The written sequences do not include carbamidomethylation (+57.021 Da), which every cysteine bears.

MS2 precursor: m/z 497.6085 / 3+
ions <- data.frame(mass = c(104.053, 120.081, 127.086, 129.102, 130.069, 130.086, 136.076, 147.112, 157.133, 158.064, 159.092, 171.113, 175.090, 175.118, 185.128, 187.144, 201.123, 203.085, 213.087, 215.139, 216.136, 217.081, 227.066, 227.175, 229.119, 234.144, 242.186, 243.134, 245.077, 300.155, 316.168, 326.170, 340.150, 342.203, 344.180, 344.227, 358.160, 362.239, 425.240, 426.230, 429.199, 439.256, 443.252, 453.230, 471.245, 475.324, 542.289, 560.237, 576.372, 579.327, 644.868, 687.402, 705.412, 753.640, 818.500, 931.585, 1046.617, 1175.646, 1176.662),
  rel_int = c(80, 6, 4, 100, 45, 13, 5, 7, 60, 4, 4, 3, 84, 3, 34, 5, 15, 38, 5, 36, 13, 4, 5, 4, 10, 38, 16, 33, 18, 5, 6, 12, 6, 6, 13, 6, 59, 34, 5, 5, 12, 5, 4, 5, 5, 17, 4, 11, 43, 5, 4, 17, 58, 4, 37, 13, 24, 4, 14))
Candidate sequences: {"MALEDLLETLKSK": "almost certain"}
Modifications: none
Formula: C65H115N15O22S
Monoisotopic mass: 1489.8062 Da
Error: -1.7 ppm
Explained intensity: 89%
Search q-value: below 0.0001
Neutral mass: 1489.804 Da
Order not shown by the fragments: M1-A2
Identified fragments: y1-H2O = 129.102; a2 = 175.090; M immonium = 104.053; internal-AL-CO = 157.133; internal-LED = 358.160; y6 = 705.412; y5 = 576.372; y2 = 234.144; b2 = 203.085; y7 = 818.500; internal-TL = 215.139; internal-AL = 185.128; y3 = 362.239; internal-LE = 243.134; y9 = 1046.617; internal-ED = 245.077; y6-H2O = 687.402; y4 = 475.324; internal-LK = 242.186; internal-DL-CO = 201.123; y1-NH3 = 130.086; y2-H2O = 216.136; y8 = 931.585; internal-LET = 344.180; internal-LET-H2O = 326.170; internal-ALED = 429.199; b5 = 560.237; internal-DL = 229.119; y1 = 147.112; y3-H2O = 344.227; internal-DLL = 342.203; internal-LED-H2O = 340.150; b3 = 316.168; internal-TL-CO = 187.144; internal-LEDL = 471.245; internal-ED-H2O = 227.066; y10-H2O²⁺ = 579.327; internal-LL = 227.175; internal-ED-CO = 217.081; y11²⁺ = 644.868; y10 = 1175.646

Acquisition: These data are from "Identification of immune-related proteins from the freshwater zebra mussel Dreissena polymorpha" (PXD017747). The sample is from Dreissena polymorpha. Peptides were generated by digestion with trypsin. Analysis was carried out on Q Exactive HF.